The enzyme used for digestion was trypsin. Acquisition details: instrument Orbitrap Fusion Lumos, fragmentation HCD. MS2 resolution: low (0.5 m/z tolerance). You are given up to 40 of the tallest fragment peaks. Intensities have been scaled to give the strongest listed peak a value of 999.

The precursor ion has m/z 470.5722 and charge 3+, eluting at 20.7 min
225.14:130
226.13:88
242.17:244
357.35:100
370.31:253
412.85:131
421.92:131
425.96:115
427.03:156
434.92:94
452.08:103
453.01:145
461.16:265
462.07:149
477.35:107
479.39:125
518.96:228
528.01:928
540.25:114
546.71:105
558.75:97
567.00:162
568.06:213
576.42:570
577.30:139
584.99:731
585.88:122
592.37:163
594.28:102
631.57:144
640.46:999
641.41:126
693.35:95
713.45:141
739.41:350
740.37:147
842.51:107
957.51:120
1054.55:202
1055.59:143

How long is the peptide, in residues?
Length: 12 residues.

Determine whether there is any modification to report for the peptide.
None to report.

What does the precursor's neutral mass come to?
Computed: 1408.695 Da. Method: (m/z − 1.00728) × 3.

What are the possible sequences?
IQNPDEHDVSKK, high

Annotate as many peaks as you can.
ion	m/z
b2-NH3	225.14
b2	242.17
y6(2+)	357.35
y7-H2O(2+)	412.85
y7(2+)	421.92
y4	461.16
y8(2+)	479.39
y9-H2O(2+)	518.96
y9(2+)	528.01
a5	540.25
y5	576.42
y5 isotope	577.30
y10(2+)	584.99
y6	713.45
y7	842.51
y8	957.51
y9	1054.55
y9 isotope	1055.59

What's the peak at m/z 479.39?
The signal at m/z 479.39 corresponds to y8(2+), namely the last 8 residues (DEHDVSKK), charge 2+.

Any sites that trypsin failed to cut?
1 left uncut: after K11.

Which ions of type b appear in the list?
b2.